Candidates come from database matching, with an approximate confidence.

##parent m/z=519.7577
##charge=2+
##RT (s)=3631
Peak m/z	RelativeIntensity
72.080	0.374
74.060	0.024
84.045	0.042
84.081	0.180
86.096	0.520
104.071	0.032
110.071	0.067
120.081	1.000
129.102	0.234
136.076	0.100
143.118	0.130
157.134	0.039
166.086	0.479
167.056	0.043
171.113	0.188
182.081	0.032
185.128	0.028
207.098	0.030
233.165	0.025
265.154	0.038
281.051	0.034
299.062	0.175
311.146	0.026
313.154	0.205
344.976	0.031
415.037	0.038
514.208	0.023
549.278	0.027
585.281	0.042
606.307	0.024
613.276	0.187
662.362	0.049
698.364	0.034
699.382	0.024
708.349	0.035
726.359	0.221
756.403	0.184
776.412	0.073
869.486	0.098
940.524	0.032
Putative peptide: M[Oxidation]AHTGVIFF
Posterior probability: 0.99
Monoisotopic mass: 1037.5004 Da | Precursor error: +0.4 ppm | Matched intensity: 64% | Bonds covered: 4 of 8 | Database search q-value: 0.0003 | Stretches of unproven order: M1-G5
Peak labels: Imm-V 72.08, Imm-T 74.06, Imm-L/I 86.10, Imm-H 110.07, Imm-F 120.08, y1+ 166.09, y2+ 313.15, b5+ 514.21, b6-CH4SO+ 549.28, a6+ 585.28, b6+ 613.28, b7-CH4SO+ 662.36, a7+ 698.36, b7-H2O+ 708.35, b7+ 726.36
Probably mixed in: VAIGTRLYF (2+, m/z 520.30): b2+ 171.11, y5+ 699.38, y6+ 756.40, y7+ 869.49, y8+ 940.52

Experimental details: The study's record names Homo sapiens and Human immunodeficiency virus 1. Sample details: strain: CD4.221-C*12:02; material: B lymphoblastoid cells; treatment: HIV-1 NL4-3 PolV472A infection; genotype: virus Pol V472A mutant; time: 3 days post infection; extract: HLA class I peptides (W6/32 immunoprecipitation); fraction: even fraction pool. The peptides under study were measured in the absence of a protease digestion step. Acquisition was done on Q Exactive HF.